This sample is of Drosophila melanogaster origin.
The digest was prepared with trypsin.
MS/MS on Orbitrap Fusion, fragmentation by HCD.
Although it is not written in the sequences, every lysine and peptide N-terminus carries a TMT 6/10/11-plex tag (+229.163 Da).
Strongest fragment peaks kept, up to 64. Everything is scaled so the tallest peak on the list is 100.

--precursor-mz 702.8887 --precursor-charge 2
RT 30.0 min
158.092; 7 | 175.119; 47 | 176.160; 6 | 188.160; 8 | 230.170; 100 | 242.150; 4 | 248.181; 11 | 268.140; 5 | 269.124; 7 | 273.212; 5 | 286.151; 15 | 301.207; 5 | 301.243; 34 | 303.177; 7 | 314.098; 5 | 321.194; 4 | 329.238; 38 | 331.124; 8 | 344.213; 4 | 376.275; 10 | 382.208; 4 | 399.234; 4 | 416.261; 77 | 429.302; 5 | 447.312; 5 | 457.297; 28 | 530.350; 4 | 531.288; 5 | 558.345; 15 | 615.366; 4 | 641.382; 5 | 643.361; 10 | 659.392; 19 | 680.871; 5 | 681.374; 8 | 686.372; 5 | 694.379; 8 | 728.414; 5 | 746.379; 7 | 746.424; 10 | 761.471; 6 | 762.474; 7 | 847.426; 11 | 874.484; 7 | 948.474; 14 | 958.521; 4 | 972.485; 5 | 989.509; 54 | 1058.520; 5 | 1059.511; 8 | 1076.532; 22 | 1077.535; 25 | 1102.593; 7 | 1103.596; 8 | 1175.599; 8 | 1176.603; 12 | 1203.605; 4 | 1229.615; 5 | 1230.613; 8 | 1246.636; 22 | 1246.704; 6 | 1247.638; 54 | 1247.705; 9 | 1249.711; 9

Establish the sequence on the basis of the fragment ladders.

With m/z 702.8887 and charge 2+, the precursor has a neutral mass of 1403.763 Da.

In the y series, reading runs from the C-terminus and begins at water plus a proton (19.018):
y1 175.119: +156.101 = R
y2 303.177: +128.058 = Q
y3 416.261: +113.084 = L/I
y4 531.288: +115.027 = D
y6 746.379: +215.091 = maybe N + T, or Q + S; order not shown
y7 847.426: +101.047 = T
y8 948.474: +101.048 = T
y9 1076.532: +128.058 = Q
The whole peptide (MH+) lies 328.24 above the last y ion, matching V with the terminal +229.16

For the b series, read from the N-terminus and start from a proton (1.007):
b1 329.238: +328.231 = V with the terminal +229.16
b2 457.297: +128.059 = Q
b3 558.345: +101.048 = T
b4 659.392: +101.047 = T
b5 746.424: +87.032 = S
b6 874.484: +128.060 = Q
b7 989.509: +115.025 = D
b8 1102.593: +113.084 = L/I
Spacing between the final b ion and MH+ minus water: 284.17 = maybe Q + R; order not shown

The peptide VQTTSQDLQR is the match, with a theoretical mass of 1403.757 Da. The masses do not tell L from I, so that choice is not read from the ladders.

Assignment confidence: 0.99
Labelled peaks:
158.092,y1-NH3+
175.119,y1+
230.170,intact tag
242.150,internal LQ
286.151,y2-NH3+
301.243,a1+
303.177,y2+
329.238,b1+
331.124,internal SQD
399.234,y3-NH3+
416.261,y3+
429.302,a2+
457.297,b2+
530.350,a3+
531.288,y4+
558.345,b3+
641.382,b4-H2O+
659.392,b4+
694.379,precursor-NH3++
728.414,b5-H2O+
746.379,y6+
746.424,b5+
847.426,y7+
874.484,b6+
948.474,y8+
972.485,b7-NH3+
989.509,b7+
1058.520,y9-H2O+
1059.511,y9-NH3+
1076.532,y9+
1077.535,y9+ isotope
1102.593,b8+
1103.596,b8+ isotope